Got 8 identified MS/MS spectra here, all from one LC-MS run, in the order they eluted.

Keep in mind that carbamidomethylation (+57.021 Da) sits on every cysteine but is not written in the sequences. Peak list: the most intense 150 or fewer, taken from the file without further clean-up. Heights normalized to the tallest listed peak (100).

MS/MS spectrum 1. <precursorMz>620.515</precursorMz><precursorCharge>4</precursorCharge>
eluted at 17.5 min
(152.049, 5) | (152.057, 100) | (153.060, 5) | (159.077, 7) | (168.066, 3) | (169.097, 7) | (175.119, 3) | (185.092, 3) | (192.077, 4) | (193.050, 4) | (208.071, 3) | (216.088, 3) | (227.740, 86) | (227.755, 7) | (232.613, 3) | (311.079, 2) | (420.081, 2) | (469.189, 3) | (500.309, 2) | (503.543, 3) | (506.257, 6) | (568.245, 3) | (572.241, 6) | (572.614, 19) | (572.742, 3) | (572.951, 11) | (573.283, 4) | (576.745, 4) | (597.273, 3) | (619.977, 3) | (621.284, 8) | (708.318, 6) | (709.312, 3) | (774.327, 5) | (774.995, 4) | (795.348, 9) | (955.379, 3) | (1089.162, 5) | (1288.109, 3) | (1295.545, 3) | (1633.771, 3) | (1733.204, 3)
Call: SAPASGAAAADQHSQSSCSSDTTER
Match probability: 0.90
Mods: only the fixed ones; Chemical formula: C94H151N33O44S; Backbone bonds with an ion: 6 of 24
Identified fragments:
159.077  b_2
175.119  y_1
469.189  y_8-H2O^2
506.257  y_4
708.318  y_6
774.327  y_23^3
795.348  y_7
955.379  y_8

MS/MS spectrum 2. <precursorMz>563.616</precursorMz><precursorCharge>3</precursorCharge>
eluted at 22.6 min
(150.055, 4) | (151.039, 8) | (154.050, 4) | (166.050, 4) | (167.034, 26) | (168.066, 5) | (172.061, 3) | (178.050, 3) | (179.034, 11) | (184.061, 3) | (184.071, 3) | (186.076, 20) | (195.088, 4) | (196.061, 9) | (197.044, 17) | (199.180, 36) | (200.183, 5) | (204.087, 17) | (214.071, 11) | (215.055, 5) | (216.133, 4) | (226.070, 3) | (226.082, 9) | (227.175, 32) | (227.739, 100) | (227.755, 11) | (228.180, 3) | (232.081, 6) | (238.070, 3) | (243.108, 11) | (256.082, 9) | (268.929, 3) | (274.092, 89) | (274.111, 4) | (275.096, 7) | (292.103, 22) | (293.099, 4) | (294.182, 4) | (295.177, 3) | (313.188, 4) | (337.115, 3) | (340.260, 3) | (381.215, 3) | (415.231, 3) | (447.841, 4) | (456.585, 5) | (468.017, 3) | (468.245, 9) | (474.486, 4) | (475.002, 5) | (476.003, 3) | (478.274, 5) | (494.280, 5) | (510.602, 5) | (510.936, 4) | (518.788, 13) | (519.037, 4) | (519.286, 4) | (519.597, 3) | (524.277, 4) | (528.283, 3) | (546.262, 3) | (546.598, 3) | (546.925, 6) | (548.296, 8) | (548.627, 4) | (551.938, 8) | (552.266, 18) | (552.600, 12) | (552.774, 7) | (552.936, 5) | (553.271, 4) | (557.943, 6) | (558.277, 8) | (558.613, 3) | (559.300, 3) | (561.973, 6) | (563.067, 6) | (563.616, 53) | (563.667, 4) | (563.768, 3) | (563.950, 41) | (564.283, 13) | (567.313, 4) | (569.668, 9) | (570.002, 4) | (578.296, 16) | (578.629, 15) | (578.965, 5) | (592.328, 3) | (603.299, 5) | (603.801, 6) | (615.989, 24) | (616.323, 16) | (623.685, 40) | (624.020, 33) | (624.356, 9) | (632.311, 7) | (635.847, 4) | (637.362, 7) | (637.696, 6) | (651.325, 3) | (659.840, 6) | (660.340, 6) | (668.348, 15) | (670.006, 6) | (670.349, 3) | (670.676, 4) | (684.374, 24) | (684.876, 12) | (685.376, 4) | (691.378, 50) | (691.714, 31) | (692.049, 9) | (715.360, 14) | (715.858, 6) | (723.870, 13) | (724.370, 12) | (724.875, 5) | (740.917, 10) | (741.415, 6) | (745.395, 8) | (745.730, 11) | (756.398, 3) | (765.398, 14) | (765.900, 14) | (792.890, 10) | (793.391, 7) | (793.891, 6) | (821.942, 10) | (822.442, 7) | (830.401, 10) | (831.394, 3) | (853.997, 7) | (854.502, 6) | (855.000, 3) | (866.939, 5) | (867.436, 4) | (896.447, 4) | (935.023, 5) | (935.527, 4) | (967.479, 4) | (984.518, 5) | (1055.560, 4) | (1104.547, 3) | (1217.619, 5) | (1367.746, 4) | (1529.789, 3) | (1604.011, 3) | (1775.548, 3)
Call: NQQITHANNTVSSFK
Match probability: 0.90
Mods: none; Chemical formula: C71H113N23O25; Backbone bonds with an ion: 10 of 14
Identified fragments:
226.082  b_2-NH3
243.108  b_2
294.182  y_2
381.215  y_3
468.245  y_4
552.774  y_10^2
553.271  y_10^2 isotope
557.943  precursor-NH3^3
558.277  precursor-NH3^3 isotope
558.613  precursor-NH3^3 2nd isotope
563.616  precursor^3
563.950  precursor^3 isotope
564.283  precursor^3 2nd isotope
567.313  y_5
603.299  y_11^2
603.801  y_11^2 isotope
659.840  y_12^2
660.340  y_12^2 isotope
715.360  y_13-NH3^2
715.858  y_13-NH3^2 isotope
723.870  y_13^2
724.370  y_13^2 isotope
724.875  y_13^2 2nd isotope
896.447  y_8
967.479  y_9
1104.547  y_10

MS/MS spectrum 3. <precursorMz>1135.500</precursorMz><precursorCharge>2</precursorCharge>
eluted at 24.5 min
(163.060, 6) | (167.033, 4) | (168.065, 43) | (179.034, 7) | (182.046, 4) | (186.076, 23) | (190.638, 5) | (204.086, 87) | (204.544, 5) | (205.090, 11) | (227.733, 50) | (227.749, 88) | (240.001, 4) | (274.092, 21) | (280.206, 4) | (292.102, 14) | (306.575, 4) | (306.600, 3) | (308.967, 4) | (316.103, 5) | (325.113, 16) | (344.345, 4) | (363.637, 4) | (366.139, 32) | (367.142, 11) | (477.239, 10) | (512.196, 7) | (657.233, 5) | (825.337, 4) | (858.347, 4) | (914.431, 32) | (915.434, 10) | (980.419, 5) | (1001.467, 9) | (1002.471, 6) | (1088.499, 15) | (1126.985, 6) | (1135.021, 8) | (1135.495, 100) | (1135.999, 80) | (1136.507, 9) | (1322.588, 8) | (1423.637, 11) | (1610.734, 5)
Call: NSGSNNSSVTSFSSPPQDSSQR
Match probability: 0.90
Mods: none; Chemical formula: C89H140N30O40; Backbone bonds with an ion: 6 of 21
Identified fragments:
477.239  y_4
914.431  y_8
915.434  y_8 isotope
1001.467  y_9
1002.471  y_9 isotope
1088.499  y_10
1126.985  precursor-NH3^2
1135.495  precursor^2
1135.999  precursor^2 isotope
1136.507  precursor^2 2nd isotope
1322.588  y_12
1423.637  y_13

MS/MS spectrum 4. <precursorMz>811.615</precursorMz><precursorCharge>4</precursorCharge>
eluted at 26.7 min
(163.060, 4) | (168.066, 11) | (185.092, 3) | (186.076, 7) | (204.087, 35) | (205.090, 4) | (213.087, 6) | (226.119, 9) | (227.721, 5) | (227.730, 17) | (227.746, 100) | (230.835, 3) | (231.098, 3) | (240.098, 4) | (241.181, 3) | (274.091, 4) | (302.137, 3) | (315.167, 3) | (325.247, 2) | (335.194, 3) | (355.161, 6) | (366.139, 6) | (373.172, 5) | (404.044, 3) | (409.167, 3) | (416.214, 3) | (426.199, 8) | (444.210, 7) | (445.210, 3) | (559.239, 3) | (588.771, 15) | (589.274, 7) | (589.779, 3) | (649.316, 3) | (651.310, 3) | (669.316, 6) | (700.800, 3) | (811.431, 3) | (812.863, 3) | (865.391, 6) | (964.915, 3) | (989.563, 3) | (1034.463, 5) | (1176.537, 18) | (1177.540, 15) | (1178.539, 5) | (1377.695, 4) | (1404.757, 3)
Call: ATEAAPQPQEASGEAEATEQAPDVSEQADTSK
Match probability: 0.90
Mods: none; Chemical formula: C131H207N37O59; Backbone bonds with an ion: 8 of 31
Identified fragments:
302.137  b_3
335.194  y_3
355.161  b_4-H2O
373.172  b_4
416.214  a_5
426.199  b_5-H2O
444.210  b_5
445.210  b_5 isotope
588.771  y_11^2
589.274  y_11^2 isotope
589.779  y_11^2 2nd isotope
649.316  y_6
651.310  b_7-H2O
669.316  b_7
865.391  y_8
1176.537  y_11
1177.540  y_11 isotope
1178.539  y_11 2nd isotope

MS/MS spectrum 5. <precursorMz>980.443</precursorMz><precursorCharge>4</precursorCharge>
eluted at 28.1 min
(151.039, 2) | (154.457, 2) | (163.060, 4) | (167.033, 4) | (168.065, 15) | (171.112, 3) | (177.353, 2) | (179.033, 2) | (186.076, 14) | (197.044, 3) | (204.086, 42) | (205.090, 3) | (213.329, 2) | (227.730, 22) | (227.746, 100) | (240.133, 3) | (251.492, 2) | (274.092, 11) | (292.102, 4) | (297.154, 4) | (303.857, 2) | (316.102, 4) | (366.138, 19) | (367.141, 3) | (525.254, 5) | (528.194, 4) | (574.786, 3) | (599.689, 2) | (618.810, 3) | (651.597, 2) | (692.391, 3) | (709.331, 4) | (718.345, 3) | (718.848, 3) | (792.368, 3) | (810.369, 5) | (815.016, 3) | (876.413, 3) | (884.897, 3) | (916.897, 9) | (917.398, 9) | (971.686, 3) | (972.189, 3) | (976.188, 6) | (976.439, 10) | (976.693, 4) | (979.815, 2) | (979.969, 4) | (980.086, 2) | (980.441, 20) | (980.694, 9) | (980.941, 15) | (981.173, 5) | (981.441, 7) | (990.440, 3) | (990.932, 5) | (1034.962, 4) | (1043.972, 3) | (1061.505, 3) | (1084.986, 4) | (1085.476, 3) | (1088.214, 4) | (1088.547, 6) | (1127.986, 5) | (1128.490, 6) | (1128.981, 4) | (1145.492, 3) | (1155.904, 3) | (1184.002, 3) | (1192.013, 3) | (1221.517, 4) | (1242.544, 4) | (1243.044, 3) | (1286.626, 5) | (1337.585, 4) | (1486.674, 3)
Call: STHSGPAATPAAVSEATQSTSFPTCHPPQSGGSSSM[+15.9949]ATSK
Match probability: 0.90
Mods: oxidation on M36; Chemical formula: C160H252N48O63S2; Backbone bonds with an ion: 11 of 39
Identified fragments:
525.254  b_12^2
574.786  b_13^2
709.331  b_8
718.345  b_16^2
718.848  b_16^2 isotope
792.368  b_9-H2O
810.369  b_9
876.413  b_19^2
884.897  y_18-CH4SO^2
916.897  y_18^2
917.398  y_18^2 isotope
976.188  precursor-NH3^4
976.439  precursor-NH3^4 isotope
976.693  precursor-NH3^4 2nd isotope
980.441  precursor^4
980.694  precursor^4 isotope
980.941  precursor^4 2nd isotope
990.440  y_19^2
1034.962  b_22-H2O^2
1043.972  b_22^2
1127.986  y_22^2
1128.490  y_22^2 isotope
1192.013  y_23^2
1242.544  y_24^2
1243.044  y_24^2 isotope
1337.585  y_14

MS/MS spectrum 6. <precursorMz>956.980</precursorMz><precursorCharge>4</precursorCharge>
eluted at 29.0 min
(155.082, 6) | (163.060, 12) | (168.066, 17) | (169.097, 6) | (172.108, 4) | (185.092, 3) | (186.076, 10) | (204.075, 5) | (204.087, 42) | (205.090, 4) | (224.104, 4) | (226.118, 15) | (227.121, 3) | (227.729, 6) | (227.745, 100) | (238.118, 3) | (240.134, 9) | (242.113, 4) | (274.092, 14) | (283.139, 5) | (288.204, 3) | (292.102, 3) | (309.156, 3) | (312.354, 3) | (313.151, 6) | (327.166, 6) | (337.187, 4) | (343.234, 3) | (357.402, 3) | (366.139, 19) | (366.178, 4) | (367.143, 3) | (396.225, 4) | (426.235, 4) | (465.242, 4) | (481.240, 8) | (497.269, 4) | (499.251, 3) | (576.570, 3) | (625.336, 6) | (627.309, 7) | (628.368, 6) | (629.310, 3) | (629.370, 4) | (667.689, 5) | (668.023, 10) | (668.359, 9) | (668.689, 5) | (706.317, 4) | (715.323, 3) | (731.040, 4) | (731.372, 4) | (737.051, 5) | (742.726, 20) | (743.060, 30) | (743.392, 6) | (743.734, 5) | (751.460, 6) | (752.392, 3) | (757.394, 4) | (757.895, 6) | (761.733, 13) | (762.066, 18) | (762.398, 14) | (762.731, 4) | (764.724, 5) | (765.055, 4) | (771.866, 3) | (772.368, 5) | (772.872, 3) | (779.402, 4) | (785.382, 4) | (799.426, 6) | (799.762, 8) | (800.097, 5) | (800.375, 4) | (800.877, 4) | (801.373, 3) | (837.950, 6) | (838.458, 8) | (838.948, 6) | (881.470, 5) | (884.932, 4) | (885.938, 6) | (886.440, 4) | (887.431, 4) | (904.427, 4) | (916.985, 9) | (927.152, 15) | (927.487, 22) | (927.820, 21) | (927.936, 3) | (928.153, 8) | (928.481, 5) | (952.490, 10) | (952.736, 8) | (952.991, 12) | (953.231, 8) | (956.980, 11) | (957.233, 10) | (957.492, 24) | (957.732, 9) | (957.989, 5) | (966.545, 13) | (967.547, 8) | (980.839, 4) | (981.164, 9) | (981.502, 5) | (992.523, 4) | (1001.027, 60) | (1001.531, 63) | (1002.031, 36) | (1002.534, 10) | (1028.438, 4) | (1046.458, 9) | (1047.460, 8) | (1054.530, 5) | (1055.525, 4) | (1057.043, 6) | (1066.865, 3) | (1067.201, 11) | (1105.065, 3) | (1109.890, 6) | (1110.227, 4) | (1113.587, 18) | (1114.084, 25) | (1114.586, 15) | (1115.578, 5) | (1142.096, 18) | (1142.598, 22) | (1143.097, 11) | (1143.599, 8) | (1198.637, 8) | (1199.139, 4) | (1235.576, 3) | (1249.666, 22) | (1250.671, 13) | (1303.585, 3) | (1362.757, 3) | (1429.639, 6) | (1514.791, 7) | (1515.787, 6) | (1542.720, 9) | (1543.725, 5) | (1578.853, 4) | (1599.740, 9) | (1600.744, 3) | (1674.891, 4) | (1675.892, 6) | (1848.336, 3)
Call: GSPGSIQGTTCPGTQLGPQPAASPSQLPADQSPHTLRK
Match probability: 0.90
Mods: only the fixed ones; Chemical formula: C161H262N50O56S; Backbone bonds with an ion: 16 of 37
Identified fragments:
224.104  b_3-H2O
240.134  int(PAA)
242.113  b_3
283.139  int(GPQ)
313.151  int(PSQ)
327.166  int(PAAS)
396.225  int(QLGP)
426.235  int(PSQL)
465.242  int(PQPAA)
481.240  b_6-H2O
497.269  int(PGTQL)
499.251  b_6
625.336  y_11^2
627.309  b_7
667.689  y_19^3
668.023  y_19^3 isotope
668.359  y_19^3 2nd isotope
668.689  y_19^3 3rd isotope
742.726  y_21^3
743.060  y_21^3 isotope
743.392  y_21^3 2nd isotope
751.460  y_6
761.733  y_22^3
762.066  y_22^3 isotope
762.398  y_22^3 2nd isotope
762.731  y_22^3 3rd isotope
785.382  b_9
799.426  y_23^3
799.762  y_23^3 isotope
800.097  y_23^3 2nd isotope
837.950  y_15^2
838.458  y_15^2 isotope
881.470  y_16^2
916.985  y_17^2
927.152  y_27^3
927.487  y_27^3 isotope
927.820  y_27^3 2nd isotope
928.153  y_27^3 3rd isotope
956.980  precursor^4
957.233  precursor^4 isotope
966.545  y_8
967.547  y_8 isotope
992.523  y_19-NH3^2
1001.027  y_19^2
1001.531  y_19^2 isotope
1002.031  y_19^2 2nd isotope
1002.534  y_19^2 3rd isotope
1028.438  b_11-H2O
1046.458  b_11
1047.460  b_11 isotope
1066.865  y_31^3
1067.201  y_31^3 isotope
1105.065  y_21-NH3^2
1113.587  y_21^2
1114.084  y_21^2 isotope
1114.586  y_21^2 2nd isotope
1142.096  y_22^2
1142.598  y_22^2 isotope
1143.097  y_22^2 2nd isotope
1143.599  y_22^2 3rd isotope
1198.637  y_23^2
1199.139  y_23^2 isotope
1249.666  y_11
1250.671  y_11 isotope
1362.757  y_12
1429.639  b_15
1542.720  b_16
1543.725  b_16 isotope
1599.740  b_17
1600.744  b_17 isotope
1674.891  y_15
1675.892  y_15 isotope

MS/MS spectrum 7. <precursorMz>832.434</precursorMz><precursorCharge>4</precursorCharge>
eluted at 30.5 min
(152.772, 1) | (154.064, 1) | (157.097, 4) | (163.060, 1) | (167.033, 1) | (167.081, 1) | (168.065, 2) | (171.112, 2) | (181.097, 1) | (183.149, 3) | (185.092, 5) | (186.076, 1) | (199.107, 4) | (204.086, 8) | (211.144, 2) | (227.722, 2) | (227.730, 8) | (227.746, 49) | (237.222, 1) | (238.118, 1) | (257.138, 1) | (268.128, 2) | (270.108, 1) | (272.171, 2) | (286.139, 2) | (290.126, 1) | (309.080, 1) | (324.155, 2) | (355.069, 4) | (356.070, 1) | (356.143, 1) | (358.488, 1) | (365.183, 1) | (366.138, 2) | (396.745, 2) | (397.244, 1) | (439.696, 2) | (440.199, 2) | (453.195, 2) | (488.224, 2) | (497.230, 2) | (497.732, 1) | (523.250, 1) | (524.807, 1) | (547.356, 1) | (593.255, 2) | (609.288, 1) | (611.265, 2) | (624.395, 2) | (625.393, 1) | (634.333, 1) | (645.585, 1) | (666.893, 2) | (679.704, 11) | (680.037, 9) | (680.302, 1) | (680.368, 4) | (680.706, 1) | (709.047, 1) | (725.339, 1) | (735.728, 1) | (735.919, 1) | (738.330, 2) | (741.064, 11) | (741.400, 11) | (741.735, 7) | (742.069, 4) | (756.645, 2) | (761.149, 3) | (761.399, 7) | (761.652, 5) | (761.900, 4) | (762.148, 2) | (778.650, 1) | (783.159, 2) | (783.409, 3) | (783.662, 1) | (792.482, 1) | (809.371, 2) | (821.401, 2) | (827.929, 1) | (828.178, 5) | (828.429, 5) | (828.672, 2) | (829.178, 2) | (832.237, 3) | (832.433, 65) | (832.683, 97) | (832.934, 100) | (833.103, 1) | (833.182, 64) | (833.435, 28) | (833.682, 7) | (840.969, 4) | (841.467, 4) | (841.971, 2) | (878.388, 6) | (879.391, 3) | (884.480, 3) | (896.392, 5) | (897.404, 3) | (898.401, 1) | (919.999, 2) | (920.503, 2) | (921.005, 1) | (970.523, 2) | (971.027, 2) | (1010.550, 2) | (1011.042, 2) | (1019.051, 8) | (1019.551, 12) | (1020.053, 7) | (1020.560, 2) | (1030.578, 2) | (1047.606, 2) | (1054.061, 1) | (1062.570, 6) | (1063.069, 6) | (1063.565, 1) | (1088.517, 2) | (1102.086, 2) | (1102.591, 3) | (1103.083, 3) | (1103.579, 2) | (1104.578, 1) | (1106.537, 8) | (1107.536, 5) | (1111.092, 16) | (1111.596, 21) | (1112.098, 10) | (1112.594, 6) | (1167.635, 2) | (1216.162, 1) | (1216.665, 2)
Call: TPSPPEEASPLPSPTASPNHTLAPASPAPVRPR
Match probability: 0.99
Mods: none; Chemical formula: C146H232N42O47; Backbone bonds with an ion: 19 of 32
Identified fragments:
157.097  int(PS-CO)
167.081  int(PS-H2O)
171.112  a_2
181.097  b_2-H2O
183.149  int(PL-CO)
185.092  int(PS)
199.107  b_2
211.144  int(PL)
268.128  b_3-H2O
272.171  y_2
286.139  b_3
324.155  int(PPE)
356.143  int(PEE)
365.183  b_4-H2O
396.745  y_7^2
397.244  y_7^2 isotope
453.195  int(PPEE)
609.288  b_6
611.265  int(PPEEAS)
624.395  y_5
625.393  y_5 isotope
634.333  int(PNHTLA)
666.893  y_13^2
679.704  y_20^3
680.037  y_20^3 isotope
680.368  y_20^3 2nd isotope
680.706  y_20^3 3rd isotope
738.330  b_7
741.064  y_22^3
741.400  y_22^3 isotope
741.735  y_22^3 2nd isotope
742.069  y_22^3 3rd isotope
761.149  y_30^4
761.399  y_30^4 isotope
761.652  y_30^4 2nd isotope
761.900  y_30^4 3rd isotope
792.482  y_7
809.371  b_8
827.929  precursor-H2O^4
828.178  precursor-NH3^4
828.429  precursor-NH3^4 isotope
832.433  precursor^4
832.683  precursor^4 isotope
832.934  precursor^4 2nd isotope
833.182  precursor^4 3rd isotope
840.969  y_16^2
841.467  y_16^2 isotope
841.971  y_16^2 2nd isotope
878.388  b_9-H2O
879.391  b_9-H2O isotope
884.480  y_17^2
896.392  b_9
919.999  y_18^2
920.503  y_18^2 isotope
921.005  y_18^2 2nd isotope
970.523  y_19^2
971.027  y_19^2 isotope
1010.550  y_20-NH3^2
1019.051  y_20^2
1019.551  y_20^2 isotope
1020.053  y_20^2 2nd isotope
1020.560  y_20^2 3rd isotope
1030.578  y_10-NH3
1047.606  y_10
1054.061  y_21-NH3^2
1062.570  y_21^2
1063.069  y_21^2 isotope
1063.565  y_21^2 2nd isotope
1088.517  b_11-H2O
1102.086  y_22-H2O^2
1102.591  y_22-H2O^2 isotope
1103.083  y_22-H2O^2 2nd isotope
1103.579  y_22-H2O^2 3rd isotope
1106.537  b_11
1107.536  b_11 isotope
1111.092  y_22^2
1111.596  y_22^2 isotope
1112.098  y_22^2 2nd isotope
1112.594  y_22^2 3rd isotope
1167.635  y_23^2
1216.162  y_24^2
1216.665  y_24^2 isotope

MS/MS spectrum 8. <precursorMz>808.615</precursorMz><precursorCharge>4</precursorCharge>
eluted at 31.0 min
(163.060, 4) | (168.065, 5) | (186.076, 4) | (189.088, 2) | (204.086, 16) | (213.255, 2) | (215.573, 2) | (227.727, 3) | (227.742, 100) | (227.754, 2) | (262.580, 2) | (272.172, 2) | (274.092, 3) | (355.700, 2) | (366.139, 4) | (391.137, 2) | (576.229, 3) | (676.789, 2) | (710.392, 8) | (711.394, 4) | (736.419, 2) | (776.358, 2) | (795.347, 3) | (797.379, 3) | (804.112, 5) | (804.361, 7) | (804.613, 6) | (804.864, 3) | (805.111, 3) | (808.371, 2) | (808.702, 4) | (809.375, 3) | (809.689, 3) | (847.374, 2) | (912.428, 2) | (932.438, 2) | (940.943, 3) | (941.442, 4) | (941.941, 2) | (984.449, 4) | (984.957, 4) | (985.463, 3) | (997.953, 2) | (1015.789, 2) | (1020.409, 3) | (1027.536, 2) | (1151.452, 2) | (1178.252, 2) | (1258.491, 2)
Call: STSENKEEDMLSGTETDASHGLSDPNLNPR
Match probability: 0.90
Mods: none; Chemical formula: C129H207N39O56S; Backbone bonds with an ion: 10 of 29
Identified fragments:
189.088  b_2
272.172  y_2
355.700  y_6^2
576.229  b_10^2
710.392  y_6
711.394  y_6 isotope
776.358  y_22^3
797.379  y_15^2
804.112  precursor-H2O^4
804.361  precursor-NH3^4
804.613  precursor-NH3^4 isotope
804.864  precursor-NH3^4 2nd isotope
805.111  precursor-NH3^4 3rd isotope
912.428  y_17^2
932.438  y_18-NH3^2
940.943  y_18^2
941.442  y_18^2 isotope
941.941  y_18^2 2nd isotope
984.449  y_19^2
984.957  y_19^2 isotope
985.463  y_19^2 2nd isotope
1020.409  b_9
1151.452  b_10

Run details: Tissue samples come in paired C and N pieces from nine donors (G2–G10), possibly cancer and adjacent normal tissue. Plasma and RB samples were processed in triplicate with additional pretreatment variants (SMSC, RPR). Protein cleavage by trypsin. Precursor fragmentation: HCD.